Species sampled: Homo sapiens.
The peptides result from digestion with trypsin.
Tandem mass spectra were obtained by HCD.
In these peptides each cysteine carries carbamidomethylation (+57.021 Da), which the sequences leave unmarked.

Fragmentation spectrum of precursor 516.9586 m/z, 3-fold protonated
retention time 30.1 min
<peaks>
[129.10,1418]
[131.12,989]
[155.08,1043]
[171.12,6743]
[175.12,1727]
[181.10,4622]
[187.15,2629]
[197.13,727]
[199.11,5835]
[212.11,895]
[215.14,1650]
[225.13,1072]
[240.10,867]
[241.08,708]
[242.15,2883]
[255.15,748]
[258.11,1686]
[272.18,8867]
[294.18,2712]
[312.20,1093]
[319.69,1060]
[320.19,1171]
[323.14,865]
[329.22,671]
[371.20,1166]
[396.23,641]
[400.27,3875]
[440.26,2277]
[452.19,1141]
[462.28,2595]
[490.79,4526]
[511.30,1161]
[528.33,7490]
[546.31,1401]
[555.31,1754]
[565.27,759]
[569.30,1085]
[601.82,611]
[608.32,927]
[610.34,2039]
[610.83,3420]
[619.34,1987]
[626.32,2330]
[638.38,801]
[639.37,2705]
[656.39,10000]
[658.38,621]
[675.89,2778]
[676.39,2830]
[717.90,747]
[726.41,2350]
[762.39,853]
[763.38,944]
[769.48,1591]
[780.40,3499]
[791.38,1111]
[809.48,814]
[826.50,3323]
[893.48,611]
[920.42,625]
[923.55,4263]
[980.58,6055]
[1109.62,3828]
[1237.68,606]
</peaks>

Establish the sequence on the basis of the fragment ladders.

A neutral mass of 1547.854 Da follows from the precursor at m/z 516.9586 with charge 3+.

y ions, from the C-terminus, starting at water plus a proton (19.018):
y1 175.12: +156.10 = R
y2 272.18: +97.06 = P
y3 400.27: +128.09 = K
y4 528.33: +128.06 = Q
y5 656.39: +128.06 = Q
y6 769.48: +113.09 = L/I
y7 826.50: +57.02 = G
y8 923.55: +97.05 = P
y9 980.58: +57.03 = G
y10 1109.62: +129.04 = E
y11 1237.68: +128.06 = Q
Whole peptide (MH+) minus the last y ion: 311.18 = a gap that this step does not resolve

b series, N-terminal residue first, counted from a proton (1.007):
b2 199.11: +198.10 = maybe P + T; order not shown
b3 312.20: +113.09 = L/I
b4 440.26: +128.06 = Q
b5 569.30: +129.04 = E
b6 626.32: +57.02 = G
b8 780.40: +154.08 = maybe G + P; order not shown
b9 893.48: +113.08 = L/I

Combined: {198.10}LQEGPGLQQKPR. These steps give only the mass of each gap. L stands for leucine or isoleucine, which have the same mass.

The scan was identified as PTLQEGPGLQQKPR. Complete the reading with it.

PT weighs 198.100, for the gap of 198.10.
Its calculated mass is 1547.842 Da, and the precursor gives 1547.854.

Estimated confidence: high
Ions assigned: int. GP (155.08) | a2 (171.12) | y1 (175.12) | b2-H2O (181.10) | int. TL-CO (187.15) | int. TL-H2O (197.13) | b2 (199.11) | int. GPG (212.11) | int. TL (215.14) | int. QE-H2O (240.10) | int. LQ (242.15) | y2-NH3 (255.15) | int. QE (258.11) | y2 (272.18) | b3-H2O (294.18) | b3 (312.20) | int. LQE (371.20) | int. PGLQ (396.23) | y3 (400.27) | b4 (440.26) | y8++ (462.28) | y9++ (490.79) | y4-NH3 (511.30) | y4 (528.33) | y10-H2O++ (546.31) | y10++ (555.31) | b5 (569.30) | b6-H2O (608.32) | y11-H2O++ (610.34) | y11-NH3++ (610.83) | y11++ (619.34) | b6 (626.32) | y5-NH3 (639.37) | y5 (656.39) | y12++ (675.89) | y12++ M+1 (676.39) | y13-NH3++ (717.90) | y13++ (726.41) | b8-H2O (762.39) | y6 (769.48) | b8 (780.40) | y7-NH3 (809.48) | y7 (826.50) | b9 (893.48) | y8 (923.55) | y9 (980.58) | y10 (1109.62) | y11 (1237.68)